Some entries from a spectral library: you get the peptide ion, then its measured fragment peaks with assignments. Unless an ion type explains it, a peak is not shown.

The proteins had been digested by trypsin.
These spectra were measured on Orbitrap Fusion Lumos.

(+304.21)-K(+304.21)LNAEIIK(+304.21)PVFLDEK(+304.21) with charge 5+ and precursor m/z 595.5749
120.081 21 F immonium
305.214 22 cleaved tag
451.320 72 y1
482.824 32 b3^2
518.343 24 b4^2
580.363 25 y2
582.866 96 b5^2
608.403 100 b8^3
639.405 47 b6^2
639.908 52 b6^2 13C
695.390 41 y3
808.470 16 y4
Estimated probability: 98%

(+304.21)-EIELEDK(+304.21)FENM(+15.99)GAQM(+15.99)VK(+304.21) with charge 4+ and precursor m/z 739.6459
305.215 16 cleaved tag
434.259 15 b1
451.320 100 y1
547.342 17 b2
550.388 54 y2
633.427 19 y3-CH4SO
676.383 45 b3
697.422 31 y3
733.423 52 b7^2
789.467 16 b4
806.958 23 b8^2
825.487 17 y4
871.473 40 b9^2
918.508 12 b5
919.989 9 b10-NH3^2
928.498 30 b10^2
993.508 10 b11-NH3^2
1030.532 19 b12^2
1033.534 17 b6
1066.041 11 b13^2
Estimated probability: 99%